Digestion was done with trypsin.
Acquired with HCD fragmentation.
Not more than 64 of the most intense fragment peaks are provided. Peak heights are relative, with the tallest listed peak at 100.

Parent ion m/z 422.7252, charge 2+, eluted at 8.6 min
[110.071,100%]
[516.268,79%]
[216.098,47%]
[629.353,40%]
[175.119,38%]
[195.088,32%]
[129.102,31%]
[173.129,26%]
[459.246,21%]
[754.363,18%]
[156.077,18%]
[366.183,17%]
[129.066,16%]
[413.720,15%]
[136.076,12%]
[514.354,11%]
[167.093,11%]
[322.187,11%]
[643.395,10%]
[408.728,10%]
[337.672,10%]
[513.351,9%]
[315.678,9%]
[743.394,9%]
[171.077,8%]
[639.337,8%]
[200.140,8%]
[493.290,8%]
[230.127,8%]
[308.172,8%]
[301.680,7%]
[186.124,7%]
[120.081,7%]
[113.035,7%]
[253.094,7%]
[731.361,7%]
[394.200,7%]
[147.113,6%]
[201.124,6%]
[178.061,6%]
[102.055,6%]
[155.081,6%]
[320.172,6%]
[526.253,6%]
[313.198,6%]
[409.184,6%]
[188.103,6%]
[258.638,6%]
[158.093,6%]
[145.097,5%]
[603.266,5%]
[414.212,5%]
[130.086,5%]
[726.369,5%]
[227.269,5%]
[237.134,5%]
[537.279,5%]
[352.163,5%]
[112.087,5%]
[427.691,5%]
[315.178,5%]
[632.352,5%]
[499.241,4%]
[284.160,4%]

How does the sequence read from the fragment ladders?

The 2+ precursor at m/z 422.7252 corresponds to a neutral mass of 843.436 Da.

For the y series, read from the C-terminus and start from water plus a proton (19.018):
y1 175.119: +156.101 = R
y2 322.187: +147.068 = F
y3 459.246: +137.059 = H
y4 516.268: +57.022 = G
y5 629.353: +113.085 = L/I
y6 743.394: +114.041 = N
How far from the last y ion to MH+? 101.05 = T

TNIGHFR matches; calculated mass 843.435 Da. The mass differences alone cannot distinguish L from I.

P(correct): 0.99
Peak labels:
110.071  immonium H
516.268  y4
216.098  b2
629.353  y5
175.119  y1
195.088  int. GH
459.246  y3
413.720  precursor-H2O^2
167.093  int. GH-CO
322.187  y2
743.394  y6
308.172  int. IGH
120.081  immonium F
188.103  a2
258.638  y4^2
158.093  y1-NH3
414.212  precursor-NH3^2
726.369  y6-NH3
112.087  immonium R-NH3
315.178  y5^2
499.241  y4-NH3